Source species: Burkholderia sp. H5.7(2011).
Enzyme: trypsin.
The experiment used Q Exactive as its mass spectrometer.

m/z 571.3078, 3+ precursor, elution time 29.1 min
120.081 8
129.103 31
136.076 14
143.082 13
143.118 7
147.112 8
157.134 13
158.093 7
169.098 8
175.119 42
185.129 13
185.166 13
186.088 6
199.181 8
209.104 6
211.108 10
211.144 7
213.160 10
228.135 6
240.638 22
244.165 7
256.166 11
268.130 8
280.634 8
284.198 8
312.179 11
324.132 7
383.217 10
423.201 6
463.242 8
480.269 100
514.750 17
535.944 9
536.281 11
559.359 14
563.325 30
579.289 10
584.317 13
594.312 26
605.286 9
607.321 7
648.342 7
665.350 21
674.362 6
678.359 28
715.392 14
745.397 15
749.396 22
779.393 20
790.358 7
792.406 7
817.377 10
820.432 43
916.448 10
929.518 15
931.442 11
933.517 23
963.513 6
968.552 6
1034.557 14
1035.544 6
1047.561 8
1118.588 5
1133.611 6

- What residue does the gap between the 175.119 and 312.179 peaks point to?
  Gap 137.060: histidine (H), residue mass 137.059.

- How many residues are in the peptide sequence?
  The peptide has 17 residues.

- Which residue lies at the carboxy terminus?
  That is arginine (R).

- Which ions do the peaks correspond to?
  b(2) 143.082, internal AL-CO 157.134, y(1)-NH3 158.093, internal PA 169.098, y(1) 175.119, internal AL 185.129, internal NA 186.088, internal AH 209.104, internal LN 228.135, y(4)^2+ 240.638, b(3) 256.166, y(2) 312.179, internal DAH 324.132, y(3) 383.217, internal DAHV 423.201, y(4)-NH3 463.242, y(4) 480.269, b(6) 579.289, y(5) 594.312, y(6) 665.350, b(7) 678.359, b(8) 749.396, y(7) 779.393, b(9) 820.432, b(10) 933.517, y(9) 963.513, y(10) 1034.557, b(11) 1047.561, b(12) 1118.588, y(11) 1133.611

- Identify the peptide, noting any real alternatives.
    AALDAHVAALNANPAHR, probability 0.99